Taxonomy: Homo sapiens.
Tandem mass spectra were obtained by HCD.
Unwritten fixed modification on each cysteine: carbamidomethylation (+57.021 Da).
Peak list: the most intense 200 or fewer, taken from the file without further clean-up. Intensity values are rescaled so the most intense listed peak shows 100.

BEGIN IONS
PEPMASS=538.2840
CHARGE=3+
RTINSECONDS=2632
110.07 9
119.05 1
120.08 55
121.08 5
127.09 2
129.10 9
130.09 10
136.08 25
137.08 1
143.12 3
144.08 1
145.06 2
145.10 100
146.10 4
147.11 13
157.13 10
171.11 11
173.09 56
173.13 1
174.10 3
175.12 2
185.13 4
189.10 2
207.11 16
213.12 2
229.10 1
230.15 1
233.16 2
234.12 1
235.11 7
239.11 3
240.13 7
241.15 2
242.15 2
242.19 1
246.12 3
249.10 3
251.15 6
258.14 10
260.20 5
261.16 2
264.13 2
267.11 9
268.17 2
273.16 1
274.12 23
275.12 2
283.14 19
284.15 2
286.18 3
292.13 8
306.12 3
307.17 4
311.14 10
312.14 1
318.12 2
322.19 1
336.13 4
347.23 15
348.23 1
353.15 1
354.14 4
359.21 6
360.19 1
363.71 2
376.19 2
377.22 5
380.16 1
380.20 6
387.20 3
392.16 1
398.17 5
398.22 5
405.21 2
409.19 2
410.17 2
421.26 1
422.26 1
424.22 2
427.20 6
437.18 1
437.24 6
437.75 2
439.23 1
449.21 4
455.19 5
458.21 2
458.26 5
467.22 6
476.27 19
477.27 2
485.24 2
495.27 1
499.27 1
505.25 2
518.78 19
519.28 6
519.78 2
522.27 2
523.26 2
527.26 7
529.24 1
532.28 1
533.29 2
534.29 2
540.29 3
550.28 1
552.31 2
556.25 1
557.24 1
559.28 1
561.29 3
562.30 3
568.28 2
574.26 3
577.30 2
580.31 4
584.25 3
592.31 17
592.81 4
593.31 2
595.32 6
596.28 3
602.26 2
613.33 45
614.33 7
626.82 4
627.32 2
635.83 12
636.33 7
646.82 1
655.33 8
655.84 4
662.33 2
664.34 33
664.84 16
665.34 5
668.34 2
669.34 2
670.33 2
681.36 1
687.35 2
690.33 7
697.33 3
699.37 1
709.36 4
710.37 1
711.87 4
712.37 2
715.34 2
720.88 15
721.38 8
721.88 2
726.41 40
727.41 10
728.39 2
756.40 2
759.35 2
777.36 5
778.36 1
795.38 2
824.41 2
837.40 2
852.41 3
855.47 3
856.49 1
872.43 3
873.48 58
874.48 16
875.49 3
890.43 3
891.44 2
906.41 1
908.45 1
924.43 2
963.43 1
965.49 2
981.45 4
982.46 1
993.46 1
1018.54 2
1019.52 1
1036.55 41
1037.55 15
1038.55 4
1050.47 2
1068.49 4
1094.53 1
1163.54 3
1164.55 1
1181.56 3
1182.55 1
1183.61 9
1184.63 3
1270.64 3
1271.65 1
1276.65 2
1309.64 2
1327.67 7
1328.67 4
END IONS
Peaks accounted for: y1 +K at 147.11, y2 +L at 260.20, y3 +S at 347.23, y4 +E at 476.27, y5 +H at 613.33, y5++ at 307.17, y6 +L at 726.41, y6++ at 363.71, y7 +F at 873.48, y7++ at 437.24, y8 +Y at 1036.55, y8++ at 518.78, y9 +F at 1183.61, y9++ at 592.31, y10 +S at 1270.64, y10++ at 635.83, y11 +G at 1327.67, y11++ at 664.34, y12++ +L at 720.88, y13++ +A at 756.40, b2 +TA at 173.09, b3 +L at 286.18, y1-H2O at 129.10, y1-NH3 at 130.09, y2-H2O at 242.19, y4-H2O at 458.26, y5-H2O at 595.32, y7-H2O at 855.47, y8-H2O at 1018.54, y8-NH3 at 1019.52, y10-H2O++ at 626.82, y11-H2O++ at 655.33, y12-H2O++ at 711.87, b3-H2O at 268.17, b6-H2O at 559.28, a2 at 145.10, precursor-H2O+++ at 532.28, internal LG-CO at 143.12, internal GS at 145.06, internal AL-CO at 157.13, internal LG at 171.11, internal AL at 185.13, internal SF-CO at 207.11, internal FL-CO at 233.16, internal SF at 235.11, internal HE-CO at 239.11, internal LGS-H2O at 240.13, internal ALG at 242.15, internal HE-H2O at 249.10, internal LH at 251.15, internal LGS at 258.14, internal FL at 261.16, internal HE at 267.11, internal GSF-H2O at 274.12, internal FY-CO at 283.14, internal GSF at 292.13, internal FY at 311.14, internal HES-H2O at 336.13, internal HES at 354.14, internal SFY-H2O at 380.16, internal SFY at 398.17, internal FLH at 398.22, internal LGSF at 405.21, internal YFL at 424.22, internal GSFY at 455.19, internal FYF at 458.21, internal LHES at 467.22, internal FLHE at 527.26, internal YFLH at 561.29, H immonium at 110.07, F immonium at 120.08, Y immonium at 136.08, F immonium isotope at 121.08, Y immonium isotope at 137.08, a2 isotope at 146.10, b2 isotope at 174.10, internal GSF-H2O isotope at 275.12, internal FY-CO isotope at 284.15, internal FY isotope at 312.14, y3 isotope at 348.23, y7++ isotope at 437.75, y4 isotope at 477.27, y8++ isotope at 519.28, y8++ 2nd isotope at 519.78, y9++ isotope at 592.81, y9++ 2nd isotope at 593.31, y5 isotope at 614.33, y10-H2O++ isotope at 627.32, y10++ isotope at 636.33, y11-H2O++ isotope at 655.84, y11++ isotope at 664.84, y11++ 2nd isotope at 665.34, y12-H2O++ isotope at 712.37, y12++ isotope at 721.38, y12++ 2nd isotope at 721.88, y7 isotope at 874.48, y7 2nd isotope at 875.49, y8 isotope at 1037.55, y8 2nd isotope at 1038.55, y9 isotope at 1184.63, y10 isotope at 1271.65, y11 isotope at 1328.67
Best match: TALGSFYFLHESLK
Confidence: secure
Close rivals: n/a
Elemental formula: C77H113N17O21; Theoretical neutral mass: 1611.8297 Da; Precursor mass error: +0.3 ppm; Source protein: Inositol polyphosphate-5-phosphatase A (INPP5A, Q14642); Position in protein: 102-115; Protein's organism: Homo sapiens; Measured neutral mass: 1611.830 Da